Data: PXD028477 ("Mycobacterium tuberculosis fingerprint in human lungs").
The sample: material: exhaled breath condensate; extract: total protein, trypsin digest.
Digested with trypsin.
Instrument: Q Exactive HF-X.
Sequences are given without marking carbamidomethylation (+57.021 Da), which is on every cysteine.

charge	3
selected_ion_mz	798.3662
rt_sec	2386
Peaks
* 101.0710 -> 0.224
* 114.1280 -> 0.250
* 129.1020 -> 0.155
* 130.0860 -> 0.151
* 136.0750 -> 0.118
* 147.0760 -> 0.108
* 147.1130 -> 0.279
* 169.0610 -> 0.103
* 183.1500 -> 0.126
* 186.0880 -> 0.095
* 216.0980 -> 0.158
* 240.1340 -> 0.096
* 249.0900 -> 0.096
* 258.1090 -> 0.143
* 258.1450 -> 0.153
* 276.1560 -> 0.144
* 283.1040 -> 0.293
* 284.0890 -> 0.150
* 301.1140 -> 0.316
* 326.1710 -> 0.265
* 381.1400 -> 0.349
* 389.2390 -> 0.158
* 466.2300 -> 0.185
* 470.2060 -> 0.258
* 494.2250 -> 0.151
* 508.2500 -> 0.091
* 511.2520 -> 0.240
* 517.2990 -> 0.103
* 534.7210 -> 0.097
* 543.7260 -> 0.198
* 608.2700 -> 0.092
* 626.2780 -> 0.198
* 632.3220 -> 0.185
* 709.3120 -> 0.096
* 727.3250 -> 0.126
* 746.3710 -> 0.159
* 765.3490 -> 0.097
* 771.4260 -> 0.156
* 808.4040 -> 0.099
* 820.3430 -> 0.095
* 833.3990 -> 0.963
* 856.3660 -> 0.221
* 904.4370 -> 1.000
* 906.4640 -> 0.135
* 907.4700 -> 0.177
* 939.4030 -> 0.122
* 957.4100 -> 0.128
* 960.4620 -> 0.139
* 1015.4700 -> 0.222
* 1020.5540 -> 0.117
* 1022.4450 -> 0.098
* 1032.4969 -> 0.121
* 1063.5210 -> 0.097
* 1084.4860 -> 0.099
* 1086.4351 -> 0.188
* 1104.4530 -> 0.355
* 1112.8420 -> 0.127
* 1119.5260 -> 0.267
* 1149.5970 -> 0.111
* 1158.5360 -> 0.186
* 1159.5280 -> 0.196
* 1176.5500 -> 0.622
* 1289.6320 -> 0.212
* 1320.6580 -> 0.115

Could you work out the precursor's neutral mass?
Applying (m/z − 1.00728) × 3 yields 2392.077 Da.

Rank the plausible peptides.
#1 QGDPLDTETM[+15.9949]LGSQASNDQLEK, almost certain

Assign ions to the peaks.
{"a1": 101.07, "y1-H2O": 129.10, "y1-NH3": 130.09, "y1": 147.11, "b2-NH3": 169.06, "b2": 186.09, "int(SQ)": 216.10, "int(TM[+15.9949])": 249.09, "y2-H2O": 258.15, "y2": 276.16, "b3-H2O": 283.10, "b3-NH3": 284.09, "b3": 301.11, "int(DPL)": 326.17, "b4-NH3": 381.14, "y3": 389.24, "b5-NH3": 494.23, "b5": 511.25, "y4": 517.30, "b6-H2O": 608.27, "b6": 626.28, "y5": 632.32, "b7-H2O": 709.31, "b7": 727.33, "y6": 746.37, "y7": 833.40, "b8": 856.37, "y8": 904.44, "b9-H2O": 939.40, "b9": 957.41, "y9-NH3": 1015.47, "y9": 1032.50, "b10-H2O": 1086.44, "b10": 1104.45, "y10": 1119.53, "y11-H2O": 1158.54, "y11-NH3": 1159.53, "y11": 1176.55, "y12": 1289.63}

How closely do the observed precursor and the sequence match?
The computed m/z is 798.3639; the error is therefore +2.8 ppm.